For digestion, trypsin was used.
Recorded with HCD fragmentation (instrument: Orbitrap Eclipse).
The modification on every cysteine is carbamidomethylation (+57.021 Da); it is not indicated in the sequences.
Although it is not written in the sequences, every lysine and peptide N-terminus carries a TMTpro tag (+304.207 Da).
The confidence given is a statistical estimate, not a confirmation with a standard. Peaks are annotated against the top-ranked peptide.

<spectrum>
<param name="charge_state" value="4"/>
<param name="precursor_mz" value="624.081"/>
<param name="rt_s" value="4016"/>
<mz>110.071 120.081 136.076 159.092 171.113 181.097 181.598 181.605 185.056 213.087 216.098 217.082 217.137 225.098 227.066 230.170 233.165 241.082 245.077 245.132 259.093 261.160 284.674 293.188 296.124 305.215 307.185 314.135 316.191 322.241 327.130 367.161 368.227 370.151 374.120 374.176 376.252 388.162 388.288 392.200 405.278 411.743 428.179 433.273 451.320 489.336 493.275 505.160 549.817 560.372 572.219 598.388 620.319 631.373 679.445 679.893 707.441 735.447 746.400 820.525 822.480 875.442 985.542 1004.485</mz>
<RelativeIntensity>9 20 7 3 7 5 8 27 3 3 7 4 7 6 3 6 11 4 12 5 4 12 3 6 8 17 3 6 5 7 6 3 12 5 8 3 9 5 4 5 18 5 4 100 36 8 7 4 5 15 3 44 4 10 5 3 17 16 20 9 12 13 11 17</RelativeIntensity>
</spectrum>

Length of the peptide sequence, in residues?
Number of residues: 15.

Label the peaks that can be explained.
y1 451.32; y2 598.39; y3 735.45; y3++ 368.23; y4 822.48; y4++ 411.74; y5 985.54; y5++ 493.28; y6++ 549.82; y8++ 679.89; b1 433.27; b3 631.37; b4 746.40; b5 875.44; b6 1004.49; a1 405.28; internal TD 217.08; internal ML-CO 217.14; internal SH 225.10; internal DE-H2O 227.07; internal LF-CO 233.17; internal EE-H2O 241.08; internal DE 245.08; internal ML 245.13; internal EE 259.09; internal LF 261.16; internal PTD-H2O 296.12; internal PTD 314.14; internal YSH-H2O 370.15; internal DEE 374.12; internal EML 374.18; internal YSH 388.16; internal MLF 392.20; internal DEEM 505.16; internal PTDEE 572.22; imm. H 110.07; imm. F 120.08; imm. Y 136.08; whole tag 305.22

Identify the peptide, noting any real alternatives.
QPTDEEMLFIYSHFK, probability 99%

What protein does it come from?
Acyl-CoA-binding protein (Dbi, P31786), residues 19 to 33.

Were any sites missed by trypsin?
No missed sites.

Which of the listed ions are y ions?
y1, y2, y3, y4, y5, y6 and y8.

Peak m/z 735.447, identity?
What appears at m/z 735.447 is y3, namely the last 3 residues (HFK), charge 1+.